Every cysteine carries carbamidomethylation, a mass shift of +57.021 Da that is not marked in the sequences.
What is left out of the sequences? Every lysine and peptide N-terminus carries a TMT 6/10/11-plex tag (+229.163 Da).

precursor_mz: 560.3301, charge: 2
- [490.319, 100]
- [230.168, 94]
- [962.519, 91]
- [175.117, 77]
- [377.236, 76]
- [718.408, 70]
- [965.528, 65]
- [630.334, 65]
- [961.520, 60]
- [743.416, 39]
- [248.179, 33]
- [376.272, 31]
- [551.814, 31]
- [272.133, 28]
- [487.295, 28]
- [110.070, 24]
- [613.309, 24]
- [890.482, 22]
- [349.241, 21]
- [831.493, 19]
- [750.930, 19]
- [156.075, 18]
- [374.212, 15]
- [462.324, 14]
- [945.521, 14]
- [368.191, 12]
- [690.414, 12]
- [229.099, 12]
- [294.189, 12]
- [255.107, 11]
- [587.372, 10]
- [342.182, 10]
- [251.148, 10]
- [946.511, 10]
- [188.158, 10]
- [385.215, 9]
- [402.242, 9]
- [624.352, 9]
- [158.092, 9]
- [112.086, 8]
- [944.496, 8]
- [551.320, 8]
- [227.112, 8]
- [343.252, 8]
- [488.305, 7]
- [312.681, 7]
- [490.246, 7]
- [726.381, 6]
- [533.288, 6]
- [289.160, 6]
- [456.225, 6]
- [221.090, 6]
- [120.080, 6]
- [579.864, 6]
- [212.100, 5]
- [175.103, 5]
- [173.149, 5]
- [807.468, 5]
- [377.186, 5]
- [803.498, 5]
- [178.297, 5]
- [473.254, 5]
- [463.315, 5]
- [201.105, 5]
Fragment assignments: 175.12 (y1+ +R); 289.16 (y2+ +N); 630.33 (y5+ +PPF); 743.42 (y6+ +I); 377.24 (b1+ +F); 490.32 (b2+ +I); 587.37 (b3+ +P); 831.49 (b5+ +PF); 158.09 (y1-NH3+); 272.13 (y2-NH3+); 613.31 (y5-NH3+); 349.24 (a1+); 462.32 (a2+); 803.50 (a5+); 551.32 (prec-H2O++); 551.81 (prec-NH3++); 342.18 (int PPF); 456.23 (int PPFN); 112.09 (immonium R-NH3); 120.08 (immonium F); 230.17 (cleaved tag)
Candidates:
* FIPPFNR - 0.95
Chemical formula: C52[13C]4H83N12[15N]O11
Mass error: +1.5 ppm
Intensity explained: 48%
Backbone bonds with an ion: 5 of 6
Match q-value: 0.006
Taxon: Mus musculus
Stretches of unproven order: P4-F5

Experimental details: Organisms in this study: Homo sapiens and Mus musculus. Experimental condition: method: TMT isobaric labelling, high pH reversed-phase fractionation, nanoLC-MS/MS DDA; fraction: fraction 7. Peptides were produced with trypsin as the protease. The data were collected using HCD fragmentation.